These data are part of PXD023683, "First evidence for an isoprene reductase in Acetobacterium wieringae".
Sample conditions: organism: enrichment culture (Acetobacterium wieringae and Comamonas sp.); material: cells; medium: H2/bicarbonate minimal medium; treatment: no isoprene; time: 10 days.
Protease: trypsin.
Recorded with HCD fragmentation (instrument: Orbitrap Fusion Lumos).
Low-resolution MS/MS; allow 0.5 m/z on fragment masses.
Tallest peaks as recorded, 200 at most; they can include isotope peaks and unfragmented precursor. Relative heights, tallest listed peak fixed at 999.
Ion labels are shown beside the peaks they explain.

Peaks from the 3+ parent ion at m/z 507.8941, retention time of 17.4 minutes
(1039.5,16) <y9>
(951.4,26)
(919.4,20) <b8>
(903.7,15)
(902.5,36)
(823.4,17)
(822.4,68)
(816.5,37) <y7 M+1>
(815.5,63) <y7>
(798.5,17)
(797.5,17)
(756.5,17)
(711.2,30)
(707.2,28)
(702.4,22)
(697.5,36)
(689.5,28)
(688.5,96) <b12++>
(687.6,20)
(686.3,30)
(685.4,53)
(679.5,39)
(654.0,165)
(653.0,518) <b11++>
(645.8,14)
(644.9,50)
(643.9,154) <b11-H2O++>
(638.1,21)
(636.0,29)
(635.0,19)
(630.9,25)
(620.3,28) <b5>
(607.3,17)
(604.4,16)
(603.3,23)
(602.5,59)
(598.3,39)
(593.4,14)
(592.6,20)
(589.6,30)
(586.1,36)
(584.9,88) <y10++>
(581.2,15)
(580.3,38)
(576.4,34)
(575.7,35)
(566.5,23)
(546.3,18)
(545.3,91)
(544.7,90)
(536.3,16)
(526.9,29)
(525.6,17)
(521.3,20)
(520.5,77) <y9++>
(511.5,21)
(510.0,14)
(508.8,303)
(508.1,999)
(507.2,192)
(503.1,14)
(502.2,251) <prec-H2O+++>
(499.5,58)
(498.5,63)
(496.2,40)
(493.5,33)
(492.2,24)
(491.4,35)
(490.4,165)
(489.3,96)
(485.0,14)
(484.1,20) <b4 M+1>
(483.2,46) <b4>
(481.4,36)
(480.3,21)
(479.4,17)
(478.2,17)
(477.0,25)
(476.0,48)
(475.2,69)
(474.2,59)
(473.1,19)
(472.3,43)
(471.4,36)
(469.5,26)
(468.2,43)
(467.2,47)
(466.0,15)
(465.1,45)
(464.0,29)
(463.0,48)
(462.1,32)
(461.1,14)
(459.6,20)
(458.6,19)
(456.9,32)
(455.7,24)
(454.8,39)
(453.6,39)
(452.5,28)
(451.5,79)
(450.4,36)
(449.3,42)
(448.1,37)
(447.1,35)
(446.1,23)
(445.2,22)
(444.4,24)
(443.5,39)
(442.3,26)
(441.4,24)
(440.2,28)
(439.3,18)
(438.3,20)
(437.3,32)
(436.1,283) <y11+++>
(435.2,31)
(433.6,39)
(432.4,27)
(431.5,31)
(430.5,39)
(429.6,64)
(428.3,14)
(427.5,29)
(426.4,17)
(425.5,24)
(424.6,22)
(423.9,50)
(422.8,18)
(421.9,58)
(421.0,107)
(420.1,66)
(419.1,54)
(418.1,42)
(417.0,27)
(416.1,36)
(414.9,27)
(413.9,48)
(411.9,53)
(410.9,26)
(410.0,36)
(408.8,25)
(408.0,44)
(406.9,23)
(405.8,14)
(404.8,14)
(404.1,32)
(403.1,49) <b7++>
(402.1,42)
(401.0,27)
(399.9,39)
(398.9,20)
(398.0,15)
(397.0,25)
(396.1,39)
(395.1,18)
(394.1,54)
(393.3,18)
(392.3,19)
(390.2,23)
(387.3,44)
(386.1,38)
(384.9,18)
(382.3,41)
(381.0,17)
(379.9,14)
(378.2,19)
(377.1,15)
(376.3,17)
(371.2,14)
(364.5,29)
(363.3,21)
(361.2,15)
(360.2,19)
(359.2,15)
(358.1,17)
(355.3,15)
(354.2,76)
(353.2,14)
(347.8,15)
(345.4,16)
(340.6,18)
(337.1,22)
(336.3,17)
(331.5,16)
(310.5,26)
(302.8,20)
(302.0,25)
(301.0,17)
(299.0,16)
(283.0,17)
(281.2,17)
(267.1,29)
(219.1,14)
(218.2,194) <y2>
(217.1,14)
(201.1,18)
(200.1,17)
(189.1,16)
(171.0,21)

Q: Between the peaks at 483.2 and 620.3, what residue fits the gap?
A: Taking the difference yields 137.1, in agreement with histidine (H), residue mass 137.1.

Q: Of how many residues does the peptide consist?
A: The peptide is 13 residues long.

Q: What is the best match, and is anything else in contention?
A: TDHEHSPDRNDAK (99%)

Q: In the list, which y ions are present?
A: y2, y7, y9, y10 and y11.

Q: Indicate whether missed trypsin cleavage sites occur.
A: Yes, 1; the enzyme did not cut after R9.